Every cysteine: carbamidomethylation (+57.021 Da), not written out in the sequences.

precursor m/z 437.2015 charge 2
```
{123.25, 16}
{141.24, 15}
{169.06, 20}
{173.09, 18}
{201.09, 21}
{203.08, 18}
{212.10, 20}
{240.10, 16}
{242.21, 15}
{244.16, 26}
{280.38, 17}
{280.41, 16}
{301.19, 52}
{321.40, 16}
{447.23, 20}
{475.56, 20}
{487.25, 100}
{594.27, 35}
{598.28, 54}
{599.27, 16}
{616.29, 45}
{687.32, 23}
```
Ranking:
* EGAEGEGPK, probability 0.99
Mods: none; Calculated monoisotopic mass: 872.3876 Da; Error: +1.0 ppm; Bond coverage: 5 of 8; Protein match: ATP-dependent RNA helicase glh-2 (glh-2, Q966L9); Residues: 496-504
Interpreted peaks: {"244.16": "y2", "301.19": "y3", "487.25": "y5", "616.29": "y6", "687.32": "y7", "598.28": "y6-H2O", "599.27": "y6-NH3", "169.06": "b2-H2O", "240.10": "b3-H2O", "173.09": "int. AE-CO", "201.09": "int. AE"}

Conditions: Species of origin: Caenorhabditis elegans. Sample conditions: material: embryos; treatment: heat stress (26 °C); extract: GFP-Trap immunoprecipitation. Digest: trypsin. The instrument in this experiment was Orbitrap Exploris 480; ions were fragmented by HCD.